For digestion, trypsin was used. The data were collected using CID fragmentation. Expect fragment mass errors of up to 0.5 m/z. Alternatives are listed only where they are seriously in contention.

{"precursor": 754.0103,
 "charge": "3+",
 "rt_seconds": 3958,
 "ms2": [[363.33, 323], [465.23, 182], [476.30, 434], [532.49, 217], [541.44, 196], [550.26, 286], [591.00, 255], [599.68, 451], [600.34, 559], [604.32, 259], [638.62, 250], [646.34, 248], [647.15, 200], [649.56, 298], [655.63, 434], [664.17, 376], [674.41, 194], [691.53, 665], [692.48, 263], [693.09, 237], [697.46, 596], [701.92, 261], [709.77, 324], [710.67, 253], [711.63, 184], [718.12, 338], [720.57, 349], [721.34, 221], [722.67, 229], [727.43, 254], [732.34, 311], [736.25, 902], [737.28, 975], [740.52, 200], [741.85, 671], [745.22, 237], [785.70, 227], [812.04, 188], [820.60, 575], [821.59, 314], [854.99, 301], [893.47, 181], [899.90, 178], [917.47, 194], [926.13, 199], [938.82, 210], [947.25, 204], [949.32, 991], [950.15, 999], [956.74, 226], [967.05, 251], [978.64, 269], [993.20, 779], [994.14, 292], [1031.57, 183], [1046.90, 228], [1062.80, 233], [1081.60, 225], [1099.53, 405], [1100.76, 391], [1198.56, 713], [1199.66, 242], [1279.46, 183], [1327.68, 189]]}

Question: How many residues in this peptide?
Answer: It contains 20 residues.

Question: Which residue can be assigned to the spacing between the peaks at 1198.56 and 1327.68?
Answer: Gap 129.12: glutamate (E), residue mass 129.04.

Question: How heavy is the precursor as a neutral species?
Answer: Mass (neutral) 2259.009 Da, computed as (m/z − 1.00728) × 3.

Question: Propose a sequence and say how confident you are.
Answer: YSDPM[+15.9949]SDSSLVELESQISEK
Assignment confidence: 99%

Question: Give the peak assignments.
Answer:
363.33 y3
476.30 y4
541.44 b10-H2O²⁺
550.26 b10²⁺
591.00 b11-H2O²⁺
599.68 b11²⁺
604.32 y5
655.63 b12-H2O²⁺
664.17 b12²⁺
674.41 y6-NH3
691.53 y6
692.48 y6 M+1
697.46 b6
785.70 b14²⁺
820.60 y7
821.59 y7 M+1
899.90 y16²⁺
949.32 b17²⁺
993.20 b18²⁺
1062.80 y9
1099.53 b10
1198.56 b11
1199.66 b11 M+1
1327.68 b12

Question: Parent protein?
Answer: Uncharacterized protein (SAMN02745229_03921, A0A1M6FIF5, Butyrivibrio fibrisolvens), residues 97 to 116.

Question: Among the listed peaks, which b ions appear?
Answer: b6, b10, b11, b12, b14, b17 and b18.

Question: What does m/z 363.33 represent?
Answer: m/z: 363.33 | Ion: y3 | Description: the last 3 residues (SEK), charge 1+